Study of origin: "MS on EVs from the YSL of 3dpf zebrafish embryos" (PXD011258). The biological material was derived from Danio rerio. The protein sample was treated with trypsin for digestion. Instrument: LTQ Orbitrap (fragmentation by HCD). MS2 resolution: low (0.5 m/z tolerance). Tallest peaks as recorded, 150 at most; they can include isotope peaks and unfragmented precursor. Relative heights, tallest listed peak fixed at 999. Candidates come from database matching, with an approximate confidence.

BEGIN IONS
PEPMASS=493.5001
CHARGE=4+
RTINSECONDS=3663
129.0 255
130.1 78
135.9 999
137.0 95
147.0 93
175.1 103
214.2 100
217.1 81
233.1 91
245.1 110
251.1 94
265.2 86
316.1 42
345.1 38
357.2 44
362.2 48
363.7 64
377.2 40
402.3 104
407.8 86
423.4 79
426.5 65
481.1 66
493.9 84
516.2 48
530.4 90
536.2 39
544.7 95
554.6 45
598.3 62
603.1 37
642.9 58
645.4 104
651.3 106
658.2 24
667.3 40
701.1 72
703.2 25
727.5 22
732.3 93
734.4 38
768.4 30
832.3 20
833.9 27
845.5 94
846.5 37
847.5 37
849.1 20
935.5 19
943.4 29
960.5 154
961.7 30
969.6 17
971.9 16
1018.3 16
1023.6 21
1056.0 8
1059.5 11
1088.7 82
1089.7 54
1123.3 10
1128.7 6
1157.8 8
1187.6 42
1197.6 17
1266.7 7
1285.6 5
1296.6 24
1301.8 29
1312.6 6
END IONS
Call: YDEYVNVKDLSDKINR [0.99]
Molecular formula: C86H135N23O30 | Monoisotopic mass: 1969.9745 Da | Intensity explained: 52% | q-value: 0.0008 | From protein: Programmed cell death 6-interacting protein (pdcd6ip, A0A8M2B6D5) | Location: 293-308 | Stretches of unproven order: Y1-Y4, I14-N15
Fragment ions:
y1+: 175.1
y3+: 402.3
y4+: 530.4
y5+: 645.4
y6+: 732.3
y7+: 845.5
y7++: 423.4
y8+: 960.5
y8++: 481.1
y9+: 1088.7
y9++: 544.7
y10+: 1187.6
y11+: 1301.8
y11++: 651.3
y12++: 701.1
a2+: 251.1
Imm-Y: 135.9
y7+ M+1: 846.5
y9+ M+1: 1089.7